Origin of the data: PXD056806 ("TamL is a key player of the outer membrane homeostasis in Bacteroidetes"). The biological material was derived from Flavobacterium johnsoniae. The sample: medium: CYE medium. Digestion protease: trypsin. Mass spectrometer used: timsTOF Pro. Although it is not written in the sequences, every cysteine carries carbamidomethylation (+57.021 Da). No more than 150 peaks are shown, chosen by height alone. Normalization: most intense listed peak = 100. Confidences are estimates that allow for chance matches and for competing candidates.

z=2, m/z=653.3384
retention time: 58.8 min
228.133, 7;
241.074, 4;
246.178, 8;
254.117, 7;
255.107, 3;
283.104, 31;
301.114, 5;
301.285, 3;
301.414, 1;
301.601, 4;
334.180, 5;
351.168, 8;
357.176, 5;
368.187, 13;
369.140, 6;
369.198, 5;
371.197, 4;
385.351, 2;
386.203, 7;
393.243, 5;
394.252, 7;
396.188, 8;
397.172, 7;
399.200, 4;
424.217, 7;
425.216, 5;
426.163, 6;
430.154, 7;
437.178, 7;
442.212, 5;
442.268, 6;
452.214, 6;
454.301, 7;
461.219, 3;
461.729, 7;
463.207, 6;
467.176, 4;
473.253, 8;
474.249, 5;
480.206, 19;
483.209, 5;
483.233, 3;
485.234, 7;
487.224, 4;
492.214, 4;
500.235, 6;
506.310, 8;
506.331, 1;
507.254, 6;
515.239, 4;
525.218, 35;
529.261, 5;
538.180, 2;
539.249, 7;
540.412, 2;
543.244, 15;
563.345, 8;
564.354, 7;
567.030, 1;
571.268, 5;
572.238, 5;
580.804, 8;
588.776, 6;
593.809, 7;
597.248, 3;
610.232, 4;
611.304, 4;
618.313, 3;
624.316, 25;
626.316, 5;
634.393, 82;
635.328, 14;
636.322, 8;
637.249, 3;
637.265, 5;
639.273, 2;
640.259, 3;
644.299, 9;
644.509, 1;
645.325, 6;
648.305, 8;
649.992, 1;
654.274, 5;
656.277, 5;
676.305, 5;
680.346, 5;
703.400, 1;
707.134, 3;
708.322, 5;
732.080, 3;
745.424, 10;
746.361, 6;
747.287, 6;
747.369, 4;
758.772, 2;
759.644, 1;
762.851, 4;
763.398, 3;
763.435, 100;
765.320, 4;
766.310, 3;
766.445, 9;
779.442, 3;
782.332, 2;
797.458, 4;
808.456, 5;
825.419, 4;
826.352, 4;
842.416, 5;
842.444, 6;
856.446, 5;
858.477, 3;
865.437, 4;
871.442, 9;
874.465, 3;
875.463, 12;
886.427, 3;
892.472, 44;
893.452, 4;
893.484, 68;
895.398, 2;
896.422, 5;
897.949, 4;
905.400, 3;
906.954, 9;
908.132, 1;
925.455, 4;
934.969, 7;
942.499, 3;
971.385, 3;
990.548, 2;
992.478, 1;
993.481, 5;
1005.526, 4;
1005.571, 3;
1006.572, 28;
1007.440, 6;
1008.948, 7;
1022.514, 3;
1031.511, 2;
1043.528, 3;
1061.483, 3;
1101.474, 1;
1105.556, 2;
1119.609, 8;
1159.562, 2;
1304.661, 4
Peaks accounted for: 246.18 y2 +VK, 393.24 y3 +F, 506.33 y4 +L, 563.35 y5 +G, 634.39 y6 +A, 763.44 y7 +E, 892.47 y8 +E, 1005.57 y9 +L, 1119.61 y10 +N, 301.11 b3 +EGN, 543.24 b5 +LE, 1159.56 b11, 745.42 y7-H2O, 874.47 y8-H2O, 875.46 y8-NH3, 283.10 b3-H2O, 396.19 b4-H2O, 397.17 b4-NH3, 782.33 b8-H2O, 895.40 b9-H2O, 357.18 NLE internal
Shortlist:
* EGNLEEAGLFVK | 99%
PTMs: none
Chemical formula: C58H92N14O20
Matched intensity: 33%
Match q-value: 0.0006
Protein match: Large ribosomal subunit protein uL22 (rplV, A5FMZ5)
Organism: Flavobacterium johnsoniae